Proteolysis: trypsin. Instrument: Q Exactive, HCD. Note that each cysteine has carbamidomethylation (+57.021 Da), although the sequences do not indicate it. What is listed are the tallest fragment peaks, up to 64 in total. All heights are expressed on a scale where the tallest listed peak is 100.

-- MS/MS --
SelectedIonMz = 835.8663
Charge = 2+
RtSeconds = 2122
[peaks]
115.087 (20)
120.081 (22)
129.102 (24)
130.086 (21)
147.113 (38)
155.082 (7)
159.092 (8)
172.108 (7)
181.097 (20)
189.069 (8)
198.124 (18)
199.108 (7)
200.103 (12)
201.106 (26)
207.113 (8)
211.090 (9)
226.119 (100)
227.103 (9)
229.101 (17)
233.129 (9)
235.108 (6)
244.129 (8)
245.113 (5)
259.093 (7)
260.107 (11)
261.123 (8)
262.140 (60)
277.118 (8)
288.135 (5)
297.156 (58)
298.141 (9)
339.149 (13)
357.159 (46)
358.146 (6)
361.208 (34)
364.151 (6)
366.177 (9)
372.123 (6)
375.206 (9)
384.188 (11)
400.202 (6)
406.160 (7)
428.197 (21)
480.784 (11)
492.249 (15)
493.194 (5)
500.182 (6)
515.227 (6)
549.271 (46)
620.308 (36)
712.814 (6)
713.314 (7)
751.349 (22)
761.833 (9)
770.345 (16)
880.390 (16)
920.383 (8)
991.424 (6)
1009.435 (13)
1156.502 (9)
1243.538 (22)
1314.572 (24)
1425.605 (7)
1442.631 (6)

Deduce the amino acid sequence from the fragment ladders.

Since the precursor at m/z 835.8663 has charge 2+, its neutral mass is 1669.718 Da.

In the y series, reading runs from the C-terminus and begins at water plus a proton (19.018):
y1 147.113: +128.095 = K
y2 262.140: +115.027 = D
y3 361.208: +99.068 = V
y4 492.249: +131.041 = M
y5 549.271: +57.022 = G
y6 620.308: +71.037 = A
y7 751.349: +131.041 = M
y8 880.390: +129.041 = E
y9 1009.435: +129.045 = maybe E
y10 1156.502: +147.067 = F
y11 1243.538: +87.036 = S
y12 1314.572: +71.034 = A
y13 1442.631: +128.059 = Q
Intact peptide (MH+) less the final y ion: 228.09 = a gap that may be D + L/I, or E + V, or M + P, or N + N (this step gives no order)

b series read N-terminus first; origin at a proton (1.007):
b2 229.101: +228.094 = a gap that may be D + L/I, or E + V, or M + P, or N + N (this step gives no order)
b3 357.159: +128.058 = Q
b4 428.197: +71.038 = A
b5 515.227: +87.030 = S
b(n) 920.383: +405.156 = a stretch of undetermined residues

The steps fix <228.094>QASF<129.045>EMAGMVDK, where a mass stands for residues that they leave open.

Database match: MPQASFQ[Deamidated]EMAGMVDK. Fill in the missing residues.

The gap of 228.094 is MP, calculated 228.093.
The gap of 129.045 is Q[Deamidated], calculated 129.043.
Its calculated mass is 1669.715 Da, and the precursor gives 1669.718.

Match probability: 99%
Ions assigned:
226.119  internal PQ
262.140  y2
297.156  internal PQA
357.159  b3
549.271  y5
147.113  y1
620.308  y6
361.208  y3
201.106  a2
129.102  y1-H2O
1314.572  y12
1243.538  y11
751.349  y7
120.081  imm(F)
428.197  b4
130.086  y1-NH3
198.124  internal PQ-CO
229.101  b2
880.390  y8
770.345  y14++
492.249  y4
339.149  b3-H2O
1009.435  y9
200.103  internal QA
260.107  internal MAG
384.188  internal PQAS
1156.502  y10
211.090  b2-H2O
761.833  y14-NH3++
207.113  internal SF-CO
277.118  internal FQ[Deamidated]
244.129  y2-H2O
920.383  b8
189.069  internal GM
713.314  y13-H2O++ M+1
172.108  internal QA-CO
1425.605  y13-NH3
259.093  internal Q[Deamidated]E
406.160  internal FQ[Deamidated]E
991.424  y9-H2O
712.814  y13-H2O++
235.108  internal SF
400.202  a4
364.151  internal SFQ[Deamidated]
515.227  b5
1442.631  y13
245.113  y2-NH3
288.135  internal GMV
493.194  internal SFQ[Deamidated]E